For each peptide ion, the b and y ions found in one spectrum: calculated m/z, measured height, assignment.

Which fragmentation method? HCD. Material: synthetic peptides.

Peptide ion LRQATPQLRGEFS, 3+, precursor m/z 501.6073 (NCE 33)
106.050 350 y1
235.148 30 b4(2+)
253.118 90 y2
270.192 60 b2
285.672 80 b5(2+)
334.198 20 b6(2+)
398.251 60 b3
467.243 250 y8(2+)
469.288 170 b4
532.820 50 b9(2+)
570.336 300 b5
595.283 70 y5
625.852 999 b11(2+)
699.386 230 b12(2+)
708.367 180 y6
795.447 30 b7
836.426 110 y7
933.479 200 y8

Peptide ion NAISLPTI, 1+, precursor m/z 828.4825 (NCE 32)
186.087 477 b2
233.150 178 y2
299.171 588 b3
330.202 999 y3
386.203 389 b4
443.286 89 y4
499.287 55 b5
596.340 33 b6

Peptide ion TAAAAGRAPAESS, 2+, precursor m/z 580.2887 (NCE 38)
106.050 110 y1
173.092 999 b2
193.082 280 y2
244.129 569 b3
315.166 130 b4
322.124 10 y3
386.203 20 b5
490.214 100 y5
561.251 30 y6
599.326 80 b7
670.363 60 b8
717.353 20 y7
767.416 40 b9
774.374 300 y8
838.453 60 b10
845.411 390 y9
916.448 330 y10
967.496 120 b11
987.485 390 y11
1058.522 20 y12